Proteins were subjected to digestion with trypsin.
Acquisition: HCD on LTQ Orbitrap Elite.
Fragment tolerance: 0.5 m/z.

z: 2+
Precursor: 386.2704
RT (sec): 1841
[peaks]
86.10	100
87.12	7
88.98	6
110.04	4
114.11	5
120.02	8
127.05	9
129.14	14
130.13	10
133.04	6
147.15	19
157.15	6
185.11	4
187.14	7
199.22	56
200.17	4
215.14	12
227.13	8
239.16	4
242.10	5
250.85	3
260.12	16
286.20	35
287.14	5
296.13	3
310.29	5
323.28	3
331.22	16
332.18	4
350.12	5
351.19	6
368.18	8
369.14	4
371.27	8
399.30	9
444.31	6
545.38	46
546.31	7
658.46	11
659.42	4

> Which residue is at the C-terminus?
Lysine, i.e. K.

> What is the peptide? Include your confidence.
{"LITLAIK": "95%"}

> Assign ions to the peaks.
147.15 [y1]; 260.12 [y2]; 331.22 [y3]; 444.31 [y4]; 545.38 [y5]; 658.46 [y6]; 227.13 [b2]; 129.14 [y1-H2O]; 242.10 [y2-H2O]; 310.29 [b3-H2O]; 199.22 [a2]; 546.31 [y5 M+1]; 659.42 [y6 M+1]